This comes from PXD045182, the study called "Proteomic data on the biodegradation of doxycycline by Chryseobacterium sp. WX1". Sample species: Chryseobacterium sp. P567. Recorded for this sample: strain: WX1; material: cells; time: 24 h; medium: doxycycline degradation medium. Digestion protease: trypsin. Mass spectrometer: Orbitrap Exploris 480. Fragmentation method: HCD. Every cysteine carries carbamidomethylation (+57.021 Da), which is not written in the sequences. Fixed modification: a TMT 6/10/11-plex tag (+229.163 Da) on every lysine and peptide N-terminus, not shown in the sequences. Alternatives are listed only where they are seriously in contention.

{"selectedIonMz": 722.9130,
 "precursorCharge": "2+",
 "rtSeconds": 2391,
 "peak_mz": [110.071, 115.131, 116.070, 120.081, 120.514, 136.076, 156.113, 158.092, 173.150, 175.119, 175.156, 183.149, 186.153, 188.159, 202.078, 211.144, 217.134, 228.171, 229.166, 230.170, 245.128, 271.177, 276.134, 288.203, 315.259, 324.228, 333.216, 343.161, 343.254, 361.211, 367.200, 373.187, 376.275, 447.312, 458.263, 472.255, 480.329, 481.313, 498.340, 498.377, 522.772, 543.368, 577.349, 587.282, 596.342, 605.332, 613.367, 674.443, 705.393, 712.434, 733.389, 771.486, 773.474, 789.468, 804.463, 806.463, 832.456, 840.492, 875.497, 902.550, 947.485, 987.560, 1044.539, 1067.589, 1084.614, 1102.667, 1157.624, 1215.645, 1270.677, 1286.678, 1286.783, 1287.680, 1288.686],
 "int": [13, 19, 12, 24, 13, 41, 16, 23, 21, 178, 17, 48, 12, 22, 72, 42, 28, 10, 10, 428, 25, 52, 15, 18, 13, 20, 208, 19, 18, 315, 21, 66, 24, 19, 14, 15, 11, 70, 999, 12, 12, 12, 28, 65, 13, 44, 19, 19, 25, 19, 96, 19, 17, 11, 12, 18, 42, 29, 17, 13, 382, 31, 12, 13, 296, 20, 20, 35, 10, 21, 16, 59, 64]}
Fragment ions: y(1)+ +R 175.119 | y(2)+ +L 288.203 | y(4)+ +PI 498.340 | y(5)+ +D 613.367 | y(6)+ +V 712.434 | y(7)+ +Q 840.492 | y(8)+ +F 987.560 | y(9)+ +P 1084.614 | b(1)+ +M 361.211 | b(2)+ +P 458.263 | b(3)+ +F 605.332 | b(4)+ +Q 733.389 | b(5)+ +V 832.456 | b(6)+ +D 947.485 | b(7)+ +P 1044.539 | b(8)+ +I 1157.624 | y(1)-NH3+ 158.092 | y(2)-NH3+ 271.177 | y(4)-H2O+ 480.329 | y(4)-NH3+ 481.313 | y(5)-NH3+ 596.342 | y(9)-NH3+ 1067.589 | a(1)+ 333.216 | a(4)+ 705.393 | a(5)+ 804.463 | int PI-CO 183.149 | int PI 211.144 | int PF-CO 217.134 | int PF 245.128 | int FQ 276.134 | int PIL 324.228 | int QVD 343.161 | int PFQ 373.187 | int PFQV 472.255 | int PFQVD 587.282 | Imm-F 120.081 | tag ion 230.170
Assignment: MPFQVDPILR
Est. probability: 0.99
Other possibilities: none in contention
Calculated mass: 1443.8111 Da
Bond coverage: 9 of 9
Protein: Succinate CoA transferase (EG352_20265, A0AAD0YZE8)
Order taken from the database: none